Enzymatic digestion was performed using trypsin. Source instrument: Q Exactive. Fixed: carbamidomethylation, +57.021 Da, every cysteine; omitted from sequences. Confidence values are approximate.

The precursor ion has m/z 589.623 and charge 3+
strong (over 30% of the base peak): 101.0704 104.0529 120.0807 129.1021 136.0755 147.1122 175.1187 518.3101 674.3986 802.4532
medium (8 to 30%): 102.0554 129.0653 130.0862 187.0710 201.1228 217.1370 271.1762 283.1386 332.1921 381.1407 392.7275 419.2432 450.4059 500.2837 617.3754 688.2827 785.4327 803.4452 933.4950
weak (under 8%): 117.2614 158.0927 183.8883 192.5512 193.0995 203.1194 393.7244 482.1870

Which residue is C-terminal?
Residue: arginine (R).

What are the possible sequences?
1. AGEESAAAFMQGVVMIR (0.99)

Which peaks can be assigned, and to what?
101.07	a2
102.06	Imm-E
104.05	Imm-M
120.08	Imm-F
129.07	b2
158.09	y1-NH3
175.12	y1
187.07	GE internal
271.18	y2-NH3
419.24	y3
518.31	y4
617.38	y5
674.40	y6
785.43	y7-NH3
802.45	y7
933.50	y8

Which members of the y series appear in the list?
y1, y3, y4, y5, y6, y7 and y8.

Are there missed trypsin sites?
It has none.

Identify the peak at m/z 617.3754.
The annotation at m/z 617.3754 is y5, which stands for the last 5 residues (VVMIR), charge 1+.

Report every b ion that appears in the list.
b2.